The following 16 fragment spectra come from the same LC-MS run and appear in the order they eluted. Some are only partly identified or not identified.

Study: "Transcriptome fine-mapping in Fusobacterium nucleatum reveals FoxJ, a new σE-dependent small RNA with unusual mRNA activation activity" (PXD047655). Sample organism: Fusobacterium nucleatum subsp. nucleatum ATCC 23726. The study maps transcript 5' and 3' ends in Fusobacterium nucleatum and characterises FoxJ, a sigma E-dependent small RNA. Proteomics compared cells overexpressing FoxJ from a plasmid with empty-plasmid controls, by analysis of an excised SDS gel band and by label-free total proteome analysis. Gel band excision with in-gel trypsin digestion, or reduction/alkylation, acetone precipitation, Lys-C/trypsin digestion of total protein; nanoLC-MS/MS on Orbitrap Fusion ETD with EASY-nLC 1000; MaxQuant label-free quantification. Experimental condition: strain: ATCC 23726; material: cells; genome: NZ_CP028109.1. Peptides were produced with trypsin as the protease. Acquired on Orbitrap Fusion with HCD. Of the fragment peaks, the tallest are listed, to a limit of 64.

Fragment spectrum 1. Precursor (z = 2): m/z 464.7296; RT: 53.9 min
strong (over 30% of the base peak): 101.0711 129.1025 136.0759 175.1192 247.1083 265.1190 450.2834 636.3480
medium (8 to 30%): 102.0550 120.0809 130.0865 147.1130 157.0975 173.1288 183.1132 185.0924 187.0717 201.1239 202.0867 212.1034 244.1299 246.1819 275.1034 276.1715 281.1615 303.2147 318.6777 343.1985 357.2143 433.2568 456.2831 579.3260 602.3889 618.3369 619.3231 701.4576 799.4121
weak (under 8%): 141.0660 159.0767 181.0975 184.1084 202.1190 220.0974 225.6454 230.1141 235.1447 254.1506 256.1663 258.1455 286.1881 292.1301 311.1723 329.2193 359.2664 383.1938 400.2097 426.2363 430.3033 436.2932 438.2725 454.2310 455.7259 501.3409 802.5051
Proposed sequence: EYGEFKR
Estimated probability: 99%
Other possibilities: none
What each peak is:
y5: 636.3480
immonium Y: 136.0759
a2: 265.1190
y1: 175.1192
y3: 450.2834
b2-H2O: 275.1034
immonium F: 120.0809
a1: 102.0550
y2: 303.2147
int. GE: 187.0717
y4: 579.3260
y5++: 318.6777
y4-H2O++: 281.1615
int. FK: 276.1715
y5-NH3: 619.3231
y3-NH3: 433.2568
y6: 799.4121
y5-H2O: 618.3369
int. GE-CO: 159.0767
y2-NH3: 286.1881
precursor-H2O++: 455.7259
y6++: 400.2097

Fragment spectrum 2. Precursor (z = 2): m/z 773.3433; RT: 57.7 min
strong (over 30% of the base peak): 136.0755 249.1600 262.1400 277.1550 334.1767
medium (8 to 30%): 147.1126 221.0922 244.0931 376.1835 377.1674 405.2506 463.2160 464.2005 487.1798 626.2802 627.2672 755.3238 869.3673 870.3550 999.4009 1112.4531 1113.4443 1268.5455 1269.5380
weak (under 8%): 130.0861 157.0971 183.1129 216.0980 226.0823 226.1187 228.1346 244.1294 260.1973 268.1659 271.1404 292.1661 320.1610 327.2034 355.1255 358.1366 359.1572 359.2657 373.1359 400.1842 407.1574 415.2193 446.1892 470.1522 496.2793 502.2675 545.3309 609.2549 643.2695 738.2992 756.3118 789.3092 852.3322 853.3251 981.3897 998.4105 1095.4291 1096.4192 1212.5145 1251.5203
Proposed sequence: LYGVNENEYSN(deam)DK
Estimated probability: 50%
Other possibilities: LYGVNEN(deam)EYSNDK 35%; LYGVN(deam)ENEYSNDK 5%
Localization is not certain.
What each peak is under the best match:
immonium Y: 136.0755
a2: 249.1600
b3: 334.1767
b2: 277.1550
y2: 262.1400
y9: 1113.4443
y11: 1269.5380
int. NE: 244.0931
y5: 627.2672
y7: 870.3550
y4: 464.2005
int. YG: 221.0922
y3: 377.1674
y1: 147.1126
int. NENE: 487.1798
y8: 999.4009
y6: 756.3118
y9-H2O: 1095.4291
int. NEY: 407.1574
y4-H2O: 446.1892
y9-NH3: 1096.4192
int. NE-H2O: 226.0823
int. NEN: 358.1366
int. GVN: 271.1404
y1-NH3: 130.0861
int. GV: 157.0971
y3-H2O: 359.1572
y11-H2O: 1251.5203
y7-H2O: 852.3322
y10: 1212.5145
int. GVNE: 400.1842
y8-H2O: 981.3897
int. YGV: 320.1610
y2-H2O: 244.1294
y5-H2O: 609.2549
y7-NH3: 853.3251
y6-H2O: 738.2992
int. ENE-H2O: 355.1255
int. NE-CO: 216.0980
int. ENE: 373.1359

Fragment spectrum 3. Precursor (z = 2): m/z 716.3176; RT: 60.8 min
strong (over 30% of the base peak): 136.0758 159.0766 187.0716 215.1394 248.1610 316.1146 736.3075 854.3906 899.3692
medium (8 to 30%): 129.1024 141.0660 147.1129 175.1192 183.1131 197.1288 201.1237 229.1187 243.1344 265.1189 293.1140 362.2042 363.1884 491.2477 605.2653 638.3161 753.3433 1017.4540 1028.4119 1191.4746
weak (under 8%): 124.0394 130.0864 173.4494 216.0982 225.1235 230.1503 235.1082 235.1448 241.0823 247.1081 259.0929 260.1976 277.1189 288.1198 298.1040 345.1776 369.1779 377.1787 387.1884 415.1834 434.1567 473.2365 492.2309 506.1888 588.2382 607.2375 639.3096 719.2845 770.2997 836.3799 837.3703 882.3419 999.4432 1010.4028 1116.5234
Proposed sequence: GEEVYTN(deam)FENTK
Estimated probability: 95%
Other possibilities: none
What each peak is:
b2: 187.0716
immonium Y: 136.0758
b3: 316.1146
a2: 159.0766
y7: 854.3906
y2: 248.1610
y8: 1017.4540
y6: 753.3433
y5: 638.3161
int. EV-CO: 201.1237
int. YT: 265.1189
y3: 362.2042
y1-H2O: 129.1024
y1: 147.1129
int. EV: 229.1187
y4: 491.2477
y1-NH3: 130.0864
int. NT: 216.0982
b3-H2O: 298.1040
y4-H2O: 473.2365
a4: 387.1884
y9: 1116.5234
y8-H2O: 999.4432
y3-NH3: 345.1776
int. EE: 259.0929
int. N(deam)FEN: 506.1888
b4: 415.1834
int. FE: 277.1189
y7-NH3: 837.3703
int. EE-H2O: 241.0823
y2-H2O: 230.1503
y7-H2O: 836.3799
int. YT-H2O: 247.1081
a3: 288.1198
y6++: 377.1787

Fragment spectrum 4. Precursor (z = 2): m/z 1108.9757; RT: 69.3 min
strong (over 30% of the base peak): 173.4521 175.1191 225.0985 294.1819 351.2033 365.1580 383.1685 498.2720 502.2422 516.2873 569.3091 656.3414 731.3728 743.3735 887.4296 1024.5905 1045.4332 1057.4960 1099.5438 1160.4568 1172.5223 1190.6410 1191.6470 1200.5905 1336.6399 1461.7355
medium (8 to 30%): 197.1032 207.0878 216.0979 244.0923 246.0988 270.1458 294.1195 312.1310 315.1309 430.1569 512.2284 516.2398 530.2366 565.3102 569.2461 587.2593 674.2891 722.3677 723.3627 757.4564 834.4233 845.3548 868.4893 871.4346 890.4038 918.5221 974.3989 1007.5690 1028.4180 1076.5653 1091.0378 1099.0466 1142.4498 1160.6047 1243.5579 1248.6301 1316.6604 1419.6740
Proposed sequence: HSSAFGSGNEAN(deam)GEQSSAFGFK
Estimated probability: 99%
Other possibilities: none
What each peak is:
b2: 225.0985
y10: 1057.4960
y4: 498.2720
y3: 351.2033
y11: 1172.5223
b11: 1045.4332
y7: 743.3735
y5: 569.3091
y2: 294.1819
b4: 383.1685
b12: 1160.4568
y6: 656.3414
a5: 502.2422
b4-H2O: 365.1580
b5: 530.2366
y12: 1243.5579
b10: 974.3989
b3: 312.1310
b6: 587.2593
b7: 674.2891
b3-H2O: 294.1195
y8: 871.4346
b2-H2O: 207.0878
int. NEA: 315.1309
b9: 845.3548
b6-H2O: 569.2461
b5-H2O: 512.2284
b11-NH3: 1028.4180
int. QS: 216.0979
a2: 197.1032
int. NE: 244.0923
int. NEAN(deam): 430.1569
b12-H2O: 1142.4498

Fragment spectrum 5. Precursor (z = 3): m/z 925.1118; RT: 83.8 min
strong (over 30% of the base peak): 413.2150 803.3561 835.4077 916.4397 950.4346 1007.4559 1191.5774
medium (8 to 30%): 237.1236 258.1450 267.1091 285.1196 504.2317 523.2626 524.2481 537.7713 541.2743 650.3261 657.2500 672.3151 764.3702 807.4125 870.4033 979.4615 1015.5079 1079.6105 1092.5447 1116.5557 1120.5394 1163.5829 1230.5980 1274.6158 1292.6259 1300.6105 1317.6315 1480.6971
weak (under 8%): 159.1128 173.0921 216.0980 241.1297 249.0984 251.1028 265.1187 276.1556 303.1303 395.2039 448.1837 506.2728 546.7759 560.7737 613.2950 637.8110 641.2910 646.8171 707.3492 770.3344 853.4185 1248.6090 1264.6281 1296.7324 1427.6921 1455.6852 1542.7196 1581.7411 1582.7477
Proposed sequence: TRFTGSGGAN(deam)GIATYSNTVIMMQHEK as its M+1 isotope
Estimated probability: 90%
Other possibilities: none
What each peak is:
b11: 1007.4559
b10: 950.4346
y7: 916.4397
y6: 803.3561
b9: 835.4077
y3: 413.2150
b13: 1191.5774
b12: 1120.5394
y5: 672.3151
y11: 1317.6315
a12: 1092.5447
y8: 1015.5079
b14-H2O: 1274.6158
b8: 764.3702
a9: 807.4125
b14: 1292.6259
y10: 1230.5980
y9: 1116.5557
a13: 1163.5829
y4: 541.2743
int. HE: 267.1091
int. SNT-H2O: 285.1196
y4-NH3: 524.2481
y2-H2O: 258.1450
int. TY-CO: 237.1236
b11++: 504.2317
a11: 979.4615
y12: 1480.6971
b18-H2O++: 870.4033
y4-H2O: 523.2626
b6: 650.3261
y11-NH3: 1300.6105
b12++: 560.7737
int. NT: 216.0980
int. SNT: 303.1303
b15: 1455.6852
b14-H2O++: 637.8110
y2: 276.1556
int. TY: 265.1187
int. AT: 173.0921
a15: 1427.6921
a14: 1264.6281
b14++: 646.8171
b7: 707.3492
int. HE-H2O: 249.0984
y13 M+1: 1582.7477
b4: 506.2728
b2-NH3: 241.1297
b16: 1542.7196
y3-H2O: 395.2039
y13: 1581.7411
int. YS: 251.1028

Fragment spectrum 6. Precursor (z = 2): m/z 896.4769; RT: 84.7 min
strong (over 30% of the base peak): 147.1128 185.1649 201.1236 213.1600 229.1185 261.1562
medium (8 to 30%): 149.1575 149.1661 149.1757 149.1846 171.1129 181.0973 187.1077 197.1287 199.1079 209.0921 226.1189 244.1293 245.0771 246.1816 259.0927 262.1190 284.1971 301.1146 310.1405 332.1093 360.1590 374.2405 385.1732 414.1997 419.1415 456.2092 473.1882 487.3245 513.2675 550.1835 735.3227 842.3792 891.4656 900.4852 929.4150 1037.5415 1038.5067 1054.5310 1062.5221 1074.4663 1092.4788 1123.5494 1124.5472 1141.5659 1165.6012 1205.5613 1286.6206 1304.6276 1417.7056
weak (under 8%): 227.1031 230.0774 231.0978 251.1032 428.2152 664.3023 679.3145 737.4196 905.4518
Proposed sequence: VIANDIQHYSYILNK as its M+1 isotope
Estimated probability: 99%
Other possibilities: none
What each peak is:
a2: 185.1649
y2: 261.1562
y1: 147.1128
b2: 213.1600
y3: 374.2405
int. AND: 301.1146
y2-NH3: 244.1293
b9: 1054.5310
b11-H2O: 1286.6206
int. IAND: 414.1997
y8: 1037.5415
b5: 513.2675
y7: 900.4852
b10-NH3: 1124.5472
b8: 891.4656
b11: 1304.6276
y4: 487.3245
b3: 284.1971
b10: 1141.5659
y9: 1165.6012
b10-H2O: 1123.5494
b12: 1417.7056
y6: 737.4196

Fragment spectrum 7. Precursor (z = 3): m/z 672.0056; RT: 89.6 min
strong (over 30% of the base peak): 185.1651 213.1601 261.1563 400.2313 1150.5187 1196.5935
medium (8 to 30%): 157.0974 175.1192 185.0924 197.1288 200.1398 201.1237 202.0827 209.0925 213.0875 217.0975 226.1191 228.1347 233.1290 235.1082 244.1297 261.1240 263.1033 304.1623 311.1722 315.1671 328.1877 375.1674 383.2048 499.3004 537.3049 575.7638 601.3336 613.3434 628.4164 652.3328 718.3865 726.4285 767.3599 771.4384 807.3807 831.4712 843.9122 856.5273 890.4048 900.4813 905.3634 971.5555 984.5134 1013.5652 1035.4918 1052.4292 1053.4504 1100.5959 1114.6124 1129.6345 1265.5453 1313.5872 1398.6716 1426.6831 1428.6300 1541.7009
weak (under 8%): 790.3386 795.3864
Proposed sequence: IVDPYNFERLN(deam)DYINK
Estimated probability: 90%
Other possibilities: IVDPYN(deam)FERLNDYINK 10%
Localization is not certain.
What each peak is under the best match:
a2: 185.1651
y2: 261.1563
b2: 213.1601
y13++: 843.9122
y2-NH3: 244.1297
y4: 537.3049
b3: 328.1877
y5: 652.3328
int. PYNFER: 807.3807
int. PYN: 375.1674
y6: 767.3599
y12++: 795.3864

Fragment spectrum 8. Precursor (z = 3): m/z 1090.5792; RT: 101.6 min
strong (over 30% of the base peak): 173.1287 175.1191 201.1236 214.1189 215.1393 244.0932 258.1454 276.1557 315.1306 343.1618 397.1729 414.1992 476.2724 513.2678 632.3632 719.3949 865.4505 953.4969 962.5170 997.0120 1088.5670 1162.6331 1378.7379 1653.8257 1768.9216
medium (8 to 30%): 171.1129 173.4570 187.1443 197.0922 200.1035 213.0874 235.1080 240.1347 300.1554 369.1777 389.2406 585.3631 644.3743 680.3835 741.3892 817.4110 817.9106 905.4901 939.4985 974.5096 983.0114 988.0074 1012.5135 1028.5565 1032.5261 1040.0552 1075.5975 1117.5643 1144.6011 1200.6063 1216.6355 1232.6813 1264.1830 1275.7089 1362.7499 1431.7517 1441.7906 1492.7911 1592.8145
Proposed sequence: VNEAVIDGYRPILVGGDHSISLGSVSGVSLEK as its M+2 isotope
Estimated probability: 99%
Other possibilities: none
What each peak is:
b4: 414.1992
y10: 962.5170
y4: 476.2724
b2: 214.1189
b3: 343.1618
y12: 1162.6331
y7: 719.3949
int. NEA: 315.1306
y2-H2O: 258.1454
int. NE: 244.0932
b5: 513.2678
int. SI: 201.1236
b4-NH3: 397.1729
b21-NH3++: 1088.5670
y2: 276.1557
b17: 1768.9216
int. SI-CO: 173.1287
b19++: 997.0120
b18++: 953.4969
y6: 632.3632
y13: 1275.7089
y14: 1362.7499
b19-H2O++: 988.0074
y3: 389.2406
y11: 1075.5975
b24-H2O++: 1216.6355
b10: 1117.5643
b2-NH3: 197.0922
int. AV: 171.1129
y9: 905.4901
y25++: 1264.1830
int. EAV: 300.1554

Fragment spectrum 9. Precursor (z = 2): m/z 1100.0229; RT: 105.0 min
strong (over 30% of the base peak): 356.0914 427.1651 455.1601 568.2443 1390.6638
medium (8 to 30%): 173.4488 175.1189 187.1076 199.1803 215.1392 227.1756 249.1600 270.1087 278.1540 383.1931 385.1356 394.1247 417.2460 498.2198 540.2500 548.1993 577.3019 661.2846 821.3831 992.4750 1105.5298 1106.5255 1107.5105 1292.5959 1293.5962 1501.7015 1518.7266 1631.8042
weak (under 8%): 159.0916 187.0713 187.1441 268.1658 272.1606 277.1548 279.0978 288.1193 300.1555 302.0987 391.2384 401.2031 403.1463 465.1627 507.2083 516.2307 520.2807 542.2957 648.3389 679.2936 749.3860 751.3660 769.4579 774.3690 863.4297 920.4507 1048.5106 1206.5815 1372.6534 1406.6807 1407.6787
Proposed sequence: C(pyrocam)PDVIIQPSTGGAVGMTDLER
Estimated probability: 70%
Other possibilities: none
What each peak is:
b4: 455.1601
a4: 427.1651
y14: 1390.6638
b5: 568.2443
b3: 356.0914
y3: 417.2460
y7: 821.3831
y15-NH3: 1501.7015
a5: 540.2500
y15: 1518.7266
y16: 1631.8042
y11 M+1: 1106.5255
int. II-CO: 199.1803
y11: 1105.5298
y1: 175.1189
int. II: 227.1756
y8: 920.4507
y12: 1206.5815
y14-H2O: 1372.6534
y10: 1048.5106

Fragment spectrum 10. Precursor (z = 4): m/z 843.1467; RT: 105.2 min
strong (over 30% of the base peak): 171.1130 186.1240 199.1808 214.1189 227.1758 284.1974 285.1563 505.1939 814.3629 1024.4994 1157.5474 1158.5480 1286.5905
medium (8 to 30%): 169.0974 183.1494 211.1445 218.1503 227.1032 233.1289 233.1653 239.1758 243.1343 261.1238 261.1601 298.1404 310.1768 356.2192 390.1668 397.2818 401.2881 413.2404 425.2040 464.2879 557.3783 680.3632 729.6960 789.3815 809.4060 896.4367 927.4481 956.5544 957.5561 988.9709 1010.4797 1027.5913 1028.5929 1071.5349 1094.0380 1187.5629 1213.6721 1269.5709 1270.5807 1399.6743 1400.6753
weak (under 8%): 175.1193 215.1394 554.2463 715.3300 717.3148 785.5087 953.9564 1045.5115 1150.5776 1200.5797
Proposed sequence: NVAVFDTAFHQTMKPEAFM(ox)YPLPYEDYK as its M+1 isotope
Estimated probability: 75%
Other possibilities: NVAVFDTAFHQTM(ox)KPEAFMYPLPYEDYK as its M+1 isotope 15%
Localization is not certain.
What each peak is under the best match:
a2: 186.1240
y6: 814.3629
y8: 1024.4994
b2: 214.1189
b3: 285.1563
int. PYED: 505.1939
y2: 310.1768
y9: 1187.5629
int. PEA: 298.1404
y3: 425.2040
int. PYE: 390.1668
y7: 927.4481
int. PLPYED: 715.3300
y5: 717.3148
y15++: 953.9564
y4: 554.2463

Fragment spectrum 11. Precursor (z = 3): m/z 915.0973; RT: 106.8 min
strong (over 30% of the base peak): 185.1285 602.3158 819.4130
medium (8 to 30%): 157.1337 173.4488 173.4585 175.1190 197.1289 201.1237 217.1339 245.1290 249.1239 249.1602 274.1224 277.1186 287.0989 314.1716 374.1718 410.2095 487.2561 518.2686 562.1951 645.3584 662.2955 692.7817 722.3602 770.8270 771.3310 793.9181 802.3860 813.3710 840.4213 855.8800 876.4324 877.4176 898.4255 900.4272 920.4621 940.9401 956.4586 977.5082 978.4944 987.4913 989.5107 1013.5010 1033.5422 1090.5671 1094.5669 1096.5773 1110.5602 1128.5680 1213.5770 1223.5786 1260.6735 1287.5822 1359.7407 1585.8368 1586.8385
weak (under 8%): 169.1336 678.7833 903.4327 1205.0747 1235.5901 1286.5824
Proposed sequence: IC(cam)SENAIFGQPEVGLGITPGFGGTQR plus a calcium ion in place of two protons (+37.947 Da), site not determined
Estimated probability: 40%
Other possibilities: none
What each peak is:
y8: 819.4130
y9: 920.4621
y11: 1090.5671
y1: 175.1190
y7: 722.3602
y13: 1260.6735
b2: 274.1224
y8++: 410.2095
y17++: 876.4324
y5: 518.2686
b7-NH3: 771.3310
y8-NH3: 802.3860
y10: 1033.5422
y14: 1359.7407
y24++: 1235.5901
y9-NH3: 903.4327

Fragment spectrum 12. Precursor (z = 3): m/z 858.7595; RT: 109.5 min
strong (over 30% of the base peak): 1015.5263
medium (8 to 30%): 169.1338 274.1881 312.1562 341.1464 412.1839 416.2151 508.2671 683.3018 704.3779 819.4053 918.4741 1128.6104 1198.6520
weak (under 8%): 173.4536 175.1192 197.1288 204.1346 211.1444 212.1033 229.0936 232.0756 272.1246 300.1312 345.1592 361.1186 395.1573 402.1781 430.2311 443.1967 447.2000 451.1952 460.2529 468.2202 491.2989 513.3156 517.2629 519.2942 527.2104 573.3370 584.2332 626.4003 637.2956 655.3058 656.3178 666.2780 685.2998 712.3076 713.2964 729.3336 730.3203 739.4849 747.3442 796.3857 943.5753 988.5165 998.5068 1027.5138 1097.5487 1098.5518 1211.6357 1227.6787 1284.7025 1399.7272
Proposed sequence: GGNAFNSVP(ox)NEANGVIPVDMLGEVR as its M+2 isotope
Estimated probability: 95%
Other possibilities: none
What each peak is:
y9: 1015.5263
y7: 819.4053
y6: 704.3779
y10: 1128.6104
y9++: 508.2671
y8: 918.4741
int. PV-CO: 169.1338
y2: 274.1881
int. PVD: 312.1562
b8-NH3: 730.3203
y4: 460.2529
y1: 175.1192
y5: 573.3370
y12: 1284.7025
b4: 300.1312
int. PV: 197.1288
int. PVDM: 443.1967
b8: 747.3442
b3: 229.0936
b8-H2O: 729.3336
int. IP: 211.1444
y9-NH3: 998.5068
y11: 1227.6787
b5: 447.2000

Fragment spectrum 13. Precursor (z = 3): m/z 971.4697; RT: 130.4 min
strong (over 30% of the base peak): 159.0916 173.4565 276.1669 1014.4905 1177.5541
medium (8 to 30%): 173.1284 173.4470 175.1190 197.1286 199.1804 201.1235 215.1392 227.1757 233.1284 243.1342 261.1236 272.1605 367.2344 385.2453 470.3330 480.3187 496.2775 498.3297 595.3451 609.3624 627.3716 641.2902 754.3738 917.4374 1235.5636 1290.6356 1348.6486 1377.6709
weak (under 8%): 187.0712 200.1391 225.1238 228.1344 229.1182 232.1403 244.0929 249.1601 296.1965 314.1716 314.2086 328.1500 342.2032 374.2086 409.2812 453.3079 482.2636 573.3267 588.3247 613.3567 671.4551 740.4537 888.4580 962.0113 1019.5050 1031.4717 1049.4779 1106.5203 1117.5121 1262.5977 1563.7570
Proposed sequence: EIEGVDDKYWLWSIYPYISYDTR as its M+1 isotope
Estimated probability: 99%
Other possibilities: none
What each peak is:
y8: 1014.4905
y2: 276.1669
y9: 1177.5541
immonium W: 159.0916
a2: 215.1392
int. YP: 261.1236
y5: 641.2902
y11: 1377.6709
y7: 917.4374
b2: 243.1342
y6: 754.3738
int. YP-CO: 233.1284
int. SI: 201.1235
b10: 1235.5636
y1: 175.1190
int. SI-CO: 173.1284
y10: 1290.6356
b11: 1348.6486
b9-H2O: 1031.4717
b9: 1049.4779
b2-H2O: 225.1238
int. EG: 187.0712
y12: 1563.7570
int. IYP: 374.2086

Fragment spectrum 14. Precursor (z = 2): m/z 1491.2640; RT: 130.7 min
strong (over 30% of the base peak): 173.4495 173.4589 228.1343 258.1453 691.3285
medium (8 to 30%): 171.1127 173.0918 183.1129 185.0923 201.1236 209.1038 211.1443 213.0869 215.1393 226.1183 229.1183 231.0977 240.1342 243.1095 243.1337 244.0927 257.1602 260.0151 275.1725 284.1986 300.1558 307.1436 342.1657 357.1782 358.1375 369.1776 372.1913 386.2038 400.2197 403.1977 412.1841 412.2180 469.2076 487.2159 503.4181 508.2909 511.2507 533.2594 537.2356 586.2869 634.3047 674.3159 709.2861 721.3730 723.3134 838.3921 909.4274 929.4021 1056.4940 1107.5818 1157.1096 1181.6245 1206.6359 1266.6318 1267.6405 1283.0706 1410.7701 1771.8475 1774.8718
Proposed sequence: VDGGTGVILSAHVSLGSYPIFAFGTEEQK as its M+2 isotope
Estimated probability: 90%
Other possibilities: none
What each peak is:
y6: 691.3285
y2-NH3: 258.1453
y11 M+1: 1267.6405
b12: 1107.5818
y11: 1266.6318
y7: 838.3921
y9: 1056.4940
y3-H2O: 386.2038
b7: 586.2869
y5: 634.3047
b6: 487.2159
y2: 275.1725
b6-H2O: 469.2076
y4: 533.2594
y2-H2O: 257.1602
b13: 1206.6359
y8: 909.4274
b5-H2O: 412.1841

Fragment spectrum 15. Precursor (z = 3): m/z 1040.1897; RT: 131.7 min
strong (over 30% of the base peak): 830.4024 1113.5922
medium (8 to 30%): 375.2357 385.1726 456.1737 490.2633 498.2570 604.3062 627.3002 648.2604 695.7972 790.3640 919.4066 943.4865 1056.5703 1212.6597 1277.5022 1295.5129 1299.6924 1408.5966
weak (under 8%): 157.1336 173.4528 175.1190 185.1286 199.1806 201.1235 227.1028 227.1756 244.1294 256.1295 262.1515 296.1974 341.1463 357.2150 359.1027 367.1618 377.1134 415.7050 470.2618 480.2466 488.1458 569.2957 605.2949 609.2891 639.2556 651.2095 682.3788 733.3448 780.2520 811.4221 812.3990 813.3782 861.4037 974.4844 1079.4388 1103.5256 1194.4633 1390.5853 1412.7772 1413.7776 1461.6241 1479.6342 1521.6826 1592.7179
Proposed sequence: AIPGTEIEYEC(cam)DTLLLSVGLIPENDISR as its M+1 isotope
Estimated probability: 99%
Other possibilities: none
What each peak is:
y7: 830.4024
y10: 1113.5922
y8: 943.4865
y3: 375.2357
int. PGTEIE: 627.3002
y12: 1299.6924
y9: 1056.5703
int. PGTE: 385.1726
int. PGTEI: 498.2570
int. PEND: 456.1737
y11: 1212.6597
y4: 490.2633
y5: 604.3062
a2: 157.1336
y7-NH3: 813.3782
y1: 175.1190
int. C(cam)DT-H2O: 359.1027
b13: 1479.6342
y13 M+1: 1413.7776
y13: 1412.7772
b13-H2O: 1461.6241
int. PGT: 256.1295
b7: 682.3788
int. LS: 201.1235
b2: 185.1286
y7++: 415.7050
int. SVG: 244.1294
b8: 811.4221
int. LL: 227.1756
b9: 974.4844
int. LSVG: 357.2150
int. LL-CO: 199.1806
y2: 262.1515
int. PEN: 341.1463
b10: 1103.5256
b6: 569.2957
y6: 733.3448
int. C(cam)DT: 377.1134
int. PE: 227.1028
b14: 1592.7179
y7-H2O: 812.3990

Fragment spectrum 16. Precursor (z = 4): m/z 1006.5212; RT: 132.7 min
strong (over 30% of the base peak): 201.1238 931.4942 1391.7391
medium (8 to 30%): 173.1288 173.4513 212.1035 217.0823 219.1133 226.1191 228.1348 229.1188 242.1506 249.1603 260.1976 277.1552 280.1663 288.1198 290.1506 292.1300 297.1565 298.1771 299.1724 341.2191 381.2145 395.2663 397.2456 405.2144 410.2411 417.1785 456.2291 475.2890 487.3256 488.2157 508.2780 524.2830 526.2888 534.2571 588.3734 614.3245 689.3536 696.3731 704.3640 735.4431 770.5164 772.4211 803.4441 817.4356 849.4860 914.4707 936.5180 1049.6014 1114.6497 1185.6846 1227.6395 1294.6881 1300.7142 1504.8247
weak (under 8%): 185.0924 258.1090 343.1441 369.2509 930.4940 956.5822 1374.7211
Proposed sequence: YLQEGILNPQALMTEPSIVEYQLPGGMLSNFLSQLK as its M+1 isotope
Estimated probability: 85%
Other possibilities: none
What each peak is:
y13: 1391.7391
int. SI: 201.1238
b8: 931.4942
y13++: 696.3731
int. PQ: 226.1191
y8: 936.5180
int. VE: 229.1188
b6: 704.3640
y4: 475.2890
int. PQA: 297.1565
int. PSIVE: 526.2888
b11: 1227.6395
y9: 1049.6014
int. YQ: 292.1300
int. PSI: 298.1771
int. NP: 212.1035
b8-NH3: 914.4707
b3: 405.2144
int. PSIV: 397.2456
a2: 249.1603
y12: 1294.6881
int. LN: 228.1348
int. PSI-H2O: 280.1663
b4: 534.2571
y7: 849.4860
y2: 260.1976
int. ILN: 341.2191
y5: 588.3734
int. LQ: 242.1506
y14: 1504.8247
int. PQAL: 410.2411
int. SI-CO: 173.1288
int. PSIVEY: 689.3536
y6: 735.4431
b2: 277.1552
int. PGGML: 456.2291
int. PGGM: 343.1441
int. PS: 185.0924
y13-NH3: 1374.7211
int. QE: 258.1090